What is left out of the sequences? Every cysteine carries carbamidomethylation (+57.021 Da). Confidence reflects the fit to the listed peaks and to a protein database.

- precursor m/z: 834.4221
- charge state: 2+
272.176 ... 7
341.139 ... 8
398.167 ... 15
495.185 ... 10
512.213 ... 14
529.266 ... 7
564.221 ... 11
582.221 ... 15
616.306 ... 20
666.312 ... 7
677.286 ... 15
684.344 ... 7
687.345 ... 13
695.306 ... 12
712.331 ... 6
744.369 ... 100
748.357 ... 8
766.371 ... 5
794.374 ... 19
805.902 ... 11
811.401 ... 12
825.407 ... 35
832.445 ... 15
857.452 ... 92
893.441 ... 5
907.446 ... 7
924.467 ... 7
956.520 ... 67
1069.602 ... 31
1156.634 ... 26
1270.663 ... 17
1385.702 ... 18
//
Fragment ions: 272.176 [y2 +PR], 529.266 [y4 +QE], 616.306 [y5 +S], 687.345 [y6 +A], 744.369 [y7 +G], 857.452 [y8 +I], 956.520 [y9 +V], 1069.602 [y10 +L], 1156.634 [y11 +S], 1270.663 [y12 +N], 1385.702 [y13 +D], 805.902 [y15++ +PQ], 398.167 [b4], 512.213 [b5 +N], 712.331 [b7 +SL], 811.401 [b8 +V], 924.467 [b9 +I], 684.344 [y13-H2O++], 495.185 [b5-NH3], 582.221 [b6-NH3], 695.306 [b7-NH3], 794.374 [b8-NH3], 907.446 [b9-NH3], 825.407 [p-H2O++]
Assignment: GPQDNSLVIGASQEPR, 99%
Modified residues: none; Formula: C69H114N22O26; Error: +1.3 ppm; Bond coverage: 12 of 15; Precursor neutral mass: 1666.830 Da; Cleavage: one end was not made by the enzyme; Order not shown by the fragments: P2-Q3, Q13-E14, P15-R16

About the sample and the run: enzyme=trypsin.